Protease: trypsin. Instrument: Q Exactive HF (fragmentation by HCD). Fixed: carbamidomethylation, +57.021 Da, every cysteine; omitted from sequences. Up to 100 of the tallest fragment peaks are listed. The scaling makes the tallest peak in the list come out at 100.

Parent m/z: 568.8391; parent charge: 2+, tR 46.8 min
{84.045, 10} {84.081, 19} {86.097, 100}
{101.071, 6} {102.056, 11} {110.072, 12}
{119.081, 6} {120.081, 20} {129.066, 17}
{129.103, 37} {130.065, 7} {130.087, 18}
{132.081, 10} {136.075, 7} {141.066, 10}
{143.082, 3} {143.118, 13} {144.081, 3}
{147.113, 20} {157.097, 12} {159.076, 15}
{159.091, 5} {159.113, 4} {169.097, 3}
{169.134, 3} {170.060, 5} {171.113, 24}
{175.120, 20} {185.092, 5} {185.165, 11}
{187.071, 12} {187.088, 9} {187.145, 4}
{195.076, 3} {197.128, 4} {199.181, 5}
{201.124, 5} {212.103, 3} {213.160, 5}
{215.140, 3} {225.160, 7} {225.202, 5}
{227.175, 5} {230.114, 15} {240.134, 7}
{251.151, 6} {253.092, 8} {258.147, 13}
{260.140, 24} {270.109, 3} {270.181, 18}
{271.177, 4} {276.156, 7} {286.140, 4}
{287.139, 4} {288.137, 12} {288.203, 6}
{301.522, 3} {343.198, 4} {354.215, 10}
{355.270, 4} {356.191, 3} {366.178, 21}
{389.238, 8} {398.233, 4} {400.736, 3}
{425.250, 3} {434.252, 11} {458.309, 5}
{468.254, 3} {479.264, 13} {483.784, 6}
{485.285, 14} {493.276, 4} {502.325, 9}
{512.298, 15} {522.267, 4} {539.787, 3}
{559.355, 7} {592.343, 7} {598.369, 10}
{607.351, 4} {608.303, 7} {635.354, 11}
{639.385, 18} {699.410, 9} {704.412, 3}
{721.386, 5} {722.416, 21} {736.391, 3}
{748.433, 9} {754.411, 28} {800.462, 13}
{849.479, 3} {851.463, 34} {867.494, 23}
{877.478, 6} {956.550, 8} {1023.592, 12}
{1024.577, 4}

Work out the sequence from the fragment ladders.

In neutral form, the 2+ precursor at m/z 568.8391 has a mass of 1135.664 Da.

y series, read from the C-terminus, starting from water plus a proton (19.018):
y1 147.113: +128.095 = K
y2 276.156: +129.043 = E
y3 389.238: +113.082 = L/I
y4 502.325: +113.087 = L/I
y5 639.385: +137.060 = H
y6 754.411: +115.026 = D
y7 867.494: +113.083 = L/I
y(n) 1023.592: +156.098 = a mass that would fit R, or G + V
Gap between the last y ion and the whole peptide (MH+): 113.08 = L/I

b series, reading in from the N-terminus, initial value a proton (1.007):
b2 171.113: +170.106 = a mass that would fit A + V, or G + L/I
b3 270.181: +99.068 = V
b(n) 635.354: +365.173 = a gap that this step does not resolve
b(n) 748.433: +113.079 = L/I
From: last b ion; to: whole peptide (MH+ - H2O); difference: 370.23 = a gap that this step does not resolve

Between the cleavages of b 171.113 and y 1023.592, by the precursor mass: 57.03 = G

The matching sequence is LGVIDHLLEK, which has a calculated mass of 1135.660 Da. Caveat: nothing in these steps tells L from I.

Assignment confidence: 99%
Assignments:
- E-H2O immonium, 84.045
- K-NH3 immonium, 84.081
- L/I immonium, 86.097
- E immonium, 102.056
- H immonium, 110.072
- y1-H2O, 129.103
- y1-NH3, 130.087
- a2, 143.118
- y1, 147.113
- b2, 171.113
- y2-H2O, 258.147
- b3, 270.181
- y2, 276.156
- internal-IDH, 366.178
- y3, 389.238
- y7-H2O(2+), 425.250
- y7(2+), 434.252
- internal-IDHL, 479.264
- y8(2+), 483.784
- internal-HLLE, 493.276
- y4, 502.325
- y9(2+), 512.298
- b6, 635.354
- y5, 639.385
- b7, 748.433
- y6, 754.411
- y7-H2O, 849.479
- y7, 867.494
- y9, 1023.592